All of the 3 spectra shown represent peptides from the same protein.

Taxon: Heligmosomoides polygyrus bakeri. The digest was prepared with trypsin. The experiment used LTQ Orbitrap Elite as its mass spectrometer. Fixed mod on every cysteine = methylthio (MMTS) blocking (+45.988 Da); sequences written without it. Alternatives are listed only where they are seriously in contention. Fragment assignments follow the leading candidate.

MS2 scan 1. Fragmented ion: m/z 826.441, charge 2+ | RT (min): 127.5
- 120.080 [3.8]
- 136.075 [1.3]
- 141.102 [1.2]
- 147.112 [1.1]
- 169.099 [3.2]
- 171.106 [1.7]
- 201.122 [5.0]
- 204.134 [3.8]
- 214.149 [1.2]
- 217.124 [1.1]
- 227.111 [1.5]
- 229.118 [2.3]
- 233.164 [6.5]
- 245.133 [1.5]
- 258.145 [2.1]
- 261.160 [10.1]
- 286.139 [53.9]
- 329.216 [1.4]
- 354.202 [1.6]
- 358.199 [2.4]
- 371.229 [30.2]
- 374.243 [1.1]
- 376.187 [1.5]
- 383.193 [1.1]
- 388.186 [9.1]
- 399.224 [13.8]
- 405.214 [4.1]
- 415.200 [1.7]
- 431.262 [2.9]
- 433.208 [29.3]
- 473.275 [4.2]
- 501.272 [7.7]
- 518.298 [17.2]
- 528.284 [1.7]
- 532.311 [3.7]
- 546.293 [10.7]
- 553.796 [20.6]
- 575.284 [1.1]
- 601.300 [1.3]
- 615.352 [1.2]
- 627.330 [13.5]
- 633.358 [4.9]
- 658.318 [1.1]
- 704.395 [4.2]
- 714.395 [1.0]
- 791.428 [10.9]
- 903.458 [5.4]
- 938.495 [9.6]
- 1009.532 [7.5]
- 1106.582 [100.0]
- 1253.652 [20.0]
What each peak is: 147.112 y1 +K, 204.134 y2 +G, 431.262 y4 +NL, 532.311 y5 +T, 633.358 y6 +T, 704.395 y7 +A, 791.428 y8 +S, 938.495 y9 +F, 1009.532 y10 +A, 1106.582 y11 +P, 553.796 y11++, 1253.652 y12 +F, 627.330 y12++, 286.139 b3 +LGD, 399.224 b4 +I, 546.293 b5 +F, 615.352 y6-H2O, 528.284 b5-H2O, 258.145 a3, 371.229 a4, 518.298 a5, 141.102 int(PA-CO), 169.099 int(PA), 201.122 int(DI-CO), 229.118 int(DI), 233.164 int(IF-CO), 261.160 int(IF), 376.187 int(DIF), 388.186 int(ATTN), 433.208 int(GDIF), 575.284 int(PAFSAT), 120.080 imm F
Best candidate: LGDIFPAFSATTNLGK
Probability: 99%

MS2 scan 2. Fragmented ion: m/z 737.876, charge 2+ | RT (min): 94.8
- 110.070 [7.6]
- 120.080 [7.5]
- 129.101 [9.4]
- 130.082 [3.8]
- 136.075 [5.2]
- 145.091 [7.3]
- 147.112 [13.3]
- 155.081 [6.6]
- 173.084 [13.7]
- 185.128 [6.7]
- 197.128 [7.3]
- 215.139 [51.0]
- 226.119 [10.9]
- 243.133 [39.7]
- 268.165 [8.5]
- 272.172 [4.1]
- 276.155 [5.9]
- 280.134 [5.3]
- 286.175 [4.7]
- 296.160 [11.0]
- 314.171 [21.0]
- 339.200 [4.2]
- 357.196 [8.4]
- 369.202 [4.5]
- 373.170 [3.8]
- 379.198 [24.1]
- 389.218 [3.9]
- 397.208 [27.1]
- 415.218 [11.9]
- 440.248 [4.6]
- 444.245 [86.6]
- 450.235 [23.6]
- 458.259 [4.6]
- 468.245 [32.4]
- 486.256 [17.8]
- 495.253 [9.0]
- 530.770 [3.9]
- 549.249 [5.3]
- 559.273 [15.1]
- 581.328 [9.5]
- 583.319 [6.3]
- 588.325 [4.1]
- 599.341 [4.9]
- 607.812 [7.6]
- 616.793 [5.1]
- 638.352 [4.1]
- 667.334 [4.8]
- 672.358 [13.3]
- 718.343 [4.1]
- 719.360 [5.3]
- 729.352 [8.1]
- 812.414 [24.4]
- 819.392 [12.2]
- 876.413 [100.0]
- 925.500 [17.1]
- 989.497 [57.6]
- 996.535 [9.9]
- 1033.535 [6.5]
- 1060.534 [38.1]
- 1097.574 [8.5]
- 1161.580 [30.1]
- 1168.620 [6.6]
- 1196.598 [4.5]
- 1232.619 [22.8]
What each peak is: 147.112 y1 +K, 276.155 y2 +E, 444.245 y4 +PA, 559.273 y5 +D, 672.358 y6 +L, 819.392 y7 +M(ox), 876.413 y8 +G, 989.497 y9 +L, 495.253 y9++, 1060.534 y10 +A, 530.770 y10++, 1161.580 y11 +T, 1232.619 y12 +A, 243.133 b2 +EL, 314.171 b3 +A, 415.218 b4 +T, 486.256 b5 +A, 599.341 b6 +L, 129.101 y1-H2O, 812.414 y8-CH4SO, 925.500 y9-CH4SO, 996.535 y10-CH4SO, 1168.620 y12-CH4SO, 607.812 y12-H2O++, 296.160 b3-H2O, 397.208 b4-H2O, 468.245 b5-H2O, 581.328 b6-H2O, 638.352 b7-H2O, 215.139 a2, 286.175 a3, 458.259 a5, 185.128 int(LA)
Best candidate: ELATALGM(ox)LDPAEK
Probability: 99%

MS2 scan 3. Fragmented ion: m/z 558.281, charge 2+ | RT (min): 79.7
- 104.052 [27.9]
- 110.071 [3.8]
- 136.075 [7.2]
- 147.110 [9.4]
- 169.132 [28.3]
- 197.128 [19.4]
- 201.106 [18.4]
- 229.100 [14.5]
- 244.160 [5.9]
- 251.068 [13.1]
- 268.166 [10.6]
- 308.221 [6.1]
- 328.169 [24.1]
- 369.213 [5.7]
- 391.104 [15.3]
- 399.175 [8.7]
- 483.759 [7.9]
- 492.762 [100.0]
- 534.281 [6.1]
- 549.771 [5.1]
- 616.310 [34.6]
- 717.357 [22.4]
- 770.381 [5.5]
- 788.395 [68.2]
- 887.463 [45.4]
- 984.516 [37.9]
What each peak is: 147.110 y1 +K, 616.310 y5, 717.357 y6 +T, 788.395 y7 +A, 887.463 y8 +V, 984.516 y9 +P, 492.762 y9++, 229.100 b2 +MP, 328.169 b3 +V, 770.381 y7-H2O, 483.759 y9-H2O++, 201.106 a2, 549.771 precursor-NH3++, 169.132 int(PV-CO), 197.128 int(PV), 268.166 int(PVA), 369.213 int(PVAT), 104.052 imm M
Best candidate: MPVATPEGWK
Probability: 99%

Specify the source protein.
Thioredoxin domain-containing protein (HPBE_LOCUS21695, A0A183GGR8).

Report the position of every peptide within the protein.
LGDIFPAFSATTNLGK (3-18), ELATALGMLDPAEK (166-179), MPVATPEGWK (230-239).

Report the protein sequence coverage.
The protein has 282 residues and they cover 40 of them (14%).